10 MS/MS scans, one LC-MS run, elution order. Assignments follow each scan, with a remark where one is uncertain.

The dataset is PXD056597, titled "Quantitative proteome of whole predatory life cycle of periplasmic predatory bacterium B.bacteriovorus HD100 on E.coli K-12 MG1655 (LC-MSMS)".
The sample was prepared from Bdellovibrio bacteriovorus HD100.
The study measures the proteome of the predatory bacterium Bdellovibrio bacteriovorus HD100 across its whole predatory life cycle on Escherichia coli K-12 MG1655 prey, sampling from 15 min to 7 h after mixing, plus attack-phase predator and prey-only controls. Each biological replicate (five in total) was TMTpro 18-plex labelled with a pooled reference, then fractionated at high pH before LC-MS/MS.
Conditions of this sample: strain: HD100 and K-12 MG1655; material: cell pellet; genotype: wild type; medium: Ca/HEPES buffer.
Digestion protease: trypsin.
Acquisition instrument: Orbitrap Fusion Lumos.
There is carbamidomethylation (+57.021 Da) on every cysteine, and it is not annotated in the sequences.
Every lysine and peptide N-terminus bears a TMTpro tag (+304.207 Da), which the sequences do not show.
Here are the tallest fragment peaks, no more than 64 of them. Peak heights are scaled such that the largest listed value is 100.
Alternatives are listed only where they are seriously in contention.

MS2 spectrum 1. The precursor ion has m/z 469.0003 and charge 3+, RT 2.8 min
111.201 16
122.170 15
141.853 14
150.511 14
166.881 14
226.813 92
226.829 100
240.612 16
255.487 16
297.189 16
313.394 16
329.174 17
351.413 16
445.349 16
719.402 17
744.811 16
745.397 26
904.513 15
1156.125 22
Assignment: no peptide assigned
Measured neutral mass: 1403.979 Da

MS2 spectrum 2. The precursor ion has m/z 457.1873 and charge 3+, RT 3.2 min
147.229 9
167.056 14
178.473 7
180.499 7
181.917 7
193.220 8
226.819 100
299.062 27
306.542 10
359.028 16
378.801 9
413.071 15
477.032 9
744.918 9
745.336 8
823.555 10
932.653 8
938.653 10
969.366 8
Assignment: unknown
Measured neutral mass: 1368.540 Da

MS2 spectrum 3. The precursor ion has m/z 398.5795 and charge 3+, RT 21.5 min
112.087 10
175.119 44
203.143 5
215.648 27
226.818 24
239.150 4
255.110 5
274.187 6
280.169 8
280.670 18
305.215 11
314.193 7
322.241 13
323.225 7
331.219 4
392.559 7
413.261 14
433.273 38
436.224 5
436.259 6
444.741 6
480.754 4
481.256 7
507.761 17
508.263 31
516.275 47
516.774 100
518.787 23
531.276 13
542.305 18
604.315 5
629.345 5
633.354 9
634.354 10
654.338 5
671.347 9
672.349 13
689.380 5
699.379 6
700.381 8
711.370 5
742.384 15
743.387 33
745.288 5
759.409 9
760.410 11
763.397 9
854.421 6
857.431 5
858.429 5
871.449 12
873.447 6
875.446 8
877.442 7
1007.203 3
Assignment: not identified
Measured neutral mass: 1192.717 Da

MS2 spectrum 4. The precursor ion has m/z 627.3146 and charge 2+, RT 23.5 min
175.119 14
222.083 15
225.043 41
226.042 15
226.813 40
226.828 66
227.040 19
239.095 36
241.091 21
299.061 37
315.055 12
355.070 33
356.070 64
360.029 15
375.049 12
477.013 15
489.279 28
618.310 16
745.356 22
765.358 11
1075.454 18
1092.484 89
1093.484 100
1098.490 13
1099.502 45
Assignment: NCGEGGTVR (75%)
Measured neutral mass: 1252.615 Da
Fragment matches: y1 (175.119), y5 (489.279), y6 (618.310), b4 (765.358)

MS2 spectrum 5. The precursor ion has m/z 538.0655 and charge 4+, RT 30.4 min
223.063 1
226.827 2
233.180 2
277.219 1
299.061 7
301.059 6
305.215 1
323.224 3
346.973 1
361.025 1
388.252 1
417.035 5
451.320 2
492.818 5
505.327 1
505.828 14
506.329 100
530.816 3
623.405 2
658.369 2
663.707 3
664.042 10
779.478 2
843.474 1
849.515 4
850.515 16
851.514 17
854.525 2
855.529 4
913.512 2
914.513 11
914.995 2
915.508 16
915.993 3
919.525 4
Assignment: no confident match
Measured neutral mass: 2148.233 Da

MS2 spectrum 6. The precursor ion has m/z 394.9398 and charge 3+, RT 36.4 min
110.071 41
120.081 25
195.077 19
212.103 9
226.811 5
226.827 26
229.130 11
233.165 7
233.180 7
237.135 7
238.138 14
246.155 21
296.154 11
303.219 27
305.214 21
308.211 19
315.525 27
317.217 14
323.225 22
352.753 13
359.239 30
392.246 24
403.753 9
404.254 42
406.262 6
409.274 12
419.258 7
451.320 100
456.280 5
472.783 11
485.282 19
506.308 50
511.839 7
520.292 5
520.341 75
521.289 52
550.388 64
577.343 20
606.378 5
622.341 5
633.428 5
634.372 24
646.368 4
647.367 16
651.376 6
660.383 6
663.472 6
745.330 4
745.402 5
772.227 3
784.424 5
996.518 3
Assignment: none found
Measured neutral mass: 1181.798 Da

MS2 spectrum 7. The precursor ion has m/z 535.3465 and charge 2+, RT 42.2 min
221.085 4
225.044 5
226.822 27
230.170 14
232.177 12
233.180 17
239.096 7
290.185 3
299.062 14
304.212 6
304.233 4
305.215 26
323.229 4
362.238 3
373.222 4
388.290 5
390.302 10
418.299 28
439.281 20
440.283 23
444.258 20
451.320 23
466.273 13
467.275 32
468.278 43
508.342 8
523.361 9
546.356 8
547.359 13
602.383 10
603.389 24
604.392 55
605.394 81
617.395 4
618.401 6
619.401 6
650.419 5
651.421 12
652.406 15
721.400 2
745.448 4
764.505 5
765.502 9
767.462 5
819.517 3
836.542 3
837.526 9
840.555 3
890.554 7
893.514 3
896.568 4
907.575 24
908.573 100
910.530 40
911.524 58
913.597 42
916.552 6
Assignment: unknown
Measured neutral mass: 1068.678 Da

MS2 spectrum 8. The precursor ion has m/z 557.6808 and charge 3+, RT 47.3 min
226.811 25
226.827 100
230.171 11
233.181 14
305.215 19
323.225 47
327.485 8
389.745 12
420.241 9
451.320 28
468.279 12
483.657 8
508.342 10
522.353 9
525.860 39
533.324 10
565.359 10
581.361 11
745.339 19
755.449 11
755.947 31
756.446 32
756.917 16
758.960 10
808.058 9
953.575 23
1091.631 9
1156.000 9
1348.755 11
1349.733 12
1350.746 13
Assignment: no peptide assigned
Measured neutral mass: 1670.021 Da

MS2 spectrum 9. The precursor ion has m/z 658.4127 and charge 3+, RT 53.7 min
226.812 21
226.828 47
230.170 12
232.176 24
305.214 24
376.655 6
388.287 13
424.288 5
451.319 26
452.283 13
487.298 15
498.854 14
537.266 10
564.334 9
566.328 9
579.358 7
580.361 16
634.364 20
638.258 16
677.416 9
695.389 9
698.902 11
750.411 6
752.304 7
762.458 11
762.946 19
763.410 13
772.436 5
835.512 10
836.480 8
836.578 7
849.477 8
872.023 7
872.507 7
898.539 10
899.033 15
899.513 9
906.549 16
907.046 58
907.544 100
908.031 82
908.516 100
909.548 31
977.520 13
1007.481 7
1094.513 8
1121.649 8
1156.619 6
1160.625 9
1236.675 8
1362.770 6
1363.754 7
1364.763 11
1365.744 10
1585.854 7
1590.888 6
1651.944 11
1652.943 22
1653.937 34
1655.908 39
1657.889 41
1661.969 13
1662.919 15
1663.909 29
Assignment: unassigned
Measured neutral mass: 1972.216 Da

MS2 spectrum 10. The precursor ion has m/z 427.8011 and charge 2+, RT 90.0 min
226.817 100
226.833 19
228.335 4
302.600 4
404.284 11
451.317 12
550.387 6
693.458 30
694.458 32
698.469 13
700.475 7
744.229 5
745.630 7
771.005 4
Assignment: no reliable match
Measured neutral mass: 853.588 Da